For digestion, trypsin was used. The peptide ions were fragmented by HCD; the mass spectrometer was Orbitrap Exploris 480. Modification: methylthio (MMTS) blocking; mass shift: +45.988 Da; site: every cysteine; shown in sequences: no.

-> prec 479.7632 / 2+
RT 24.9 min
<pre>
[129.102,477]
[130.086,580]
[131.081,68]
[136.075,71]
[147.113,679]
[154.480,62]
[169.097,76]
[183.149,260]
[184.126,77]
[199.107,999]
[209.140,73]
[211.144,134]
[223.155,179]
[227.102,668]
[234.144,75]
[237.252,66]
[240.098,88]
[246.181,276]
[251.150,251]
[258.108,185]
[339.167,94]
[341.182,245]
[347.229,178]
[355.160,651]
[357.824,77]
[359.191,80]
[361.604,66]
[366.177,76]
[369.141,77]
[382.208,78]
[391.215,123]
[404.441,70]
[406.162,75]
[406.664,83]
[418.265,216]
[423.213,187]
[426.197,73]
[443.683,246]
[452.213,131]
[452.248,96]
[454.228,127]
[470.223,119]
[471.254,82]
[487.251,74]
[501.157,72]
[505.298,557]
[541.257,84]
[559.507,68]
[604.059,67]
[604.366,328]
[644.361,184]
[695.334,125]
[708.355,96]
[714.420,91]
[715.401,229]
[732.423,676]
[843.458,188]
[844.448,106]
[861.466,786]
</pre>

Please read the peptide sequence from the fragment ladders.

Precursor record: m/z 479.7632 | charge 2+ | neutral mass 957.512 Da.

Series: y; read from: C-terminus; start: water plus a proton (19.018):
y1 147.113: +128.095 = K
y2 246.181: +99.068 = V
y3 347.229: +101.048 = T
y4 418.265: +71.036 = A
y5 505.298: +87.033 = S
y6 604.366: +99.068 = V
y7 732.423: +128.057 = Q
y8 861.466: +129.043 = E
Remaining mass between the last y ion and MH+: 97.05 = P

In the b series, reading runs from the N-terminus and begins at a proton (1.007):
b2 227.102: +226.095 = a gap that fits E + P (order open)
b3 355.160: +128.058 = Q
b4 454.228: +99.068 = V
b5 541.257: +87.029 = S

The spectrum is assigned to PEQVSATVK, calculated mass 957.513 Da.

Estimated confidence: secure
Fragment assignments:
129.10: y1-H2O
130.09: y1-NH3
147.11: y1
199.11: a2
227.10: b2
240.10: EQ-H2O internal
246.18: y2
258.11: EQ internal
347.23: y3
355.16: b3
359.19: VSAT internal
418.27: y4
454.23: b4
471.25: parent-NH3++
505.30: y5
541.26: b5
604.37: y6
695.33: b7-H2O
714.42: y7-H2O
715.40: y7-NH3
732.42: y7
843.46: y8-H2O
844.45: y8-NH3
861.47: y8